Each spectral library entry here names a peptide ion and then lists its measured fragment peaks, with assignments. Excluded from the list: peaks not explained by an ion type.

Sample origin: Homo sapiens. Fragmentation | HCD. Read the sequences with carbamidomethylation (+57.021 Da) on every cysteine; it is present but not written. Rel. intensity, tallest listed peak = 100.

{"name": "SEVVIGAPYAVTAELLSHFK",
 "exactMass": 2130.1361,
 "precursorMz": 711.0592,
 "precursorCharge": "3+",
 "Mz": [120.082,129.103,136.076,147.114,171.114,171.150,185.166,189.088,199.145,201.125,213.161,217.083,233.130,242.151,261.125,270.183,294.182,316.152,332.162,415.220,518.276,738.402,802.433,802.933,873.493,944.520,1045.573,1144.642,1215.681,1475.794],
 "I": [16,9,10,10,8,13,12,27,9,8,8,100,19,7,14,12,7,62,24,20,14,36,7,10,8,10,27,15,9,9],
 "ion": ["immonium F","y(1)-H2O","immonium Y","y(1)","int(IG)","int(VV-CO)","int(VI-CO)","a(2)","int(VV)","int(VT)","int(VI)","b(2)","int(PY-CO)","int(IGA)","int(PY)","int(VIG)","y(2)","b(3)","int(APY)","b(4)","y(4)","y(13)^2","y(15)^2","y(15)^2+i","y(7)","y(8)","y(9)","y(10)","y(11)","y(13)"]}
Conf.: very strong, 99%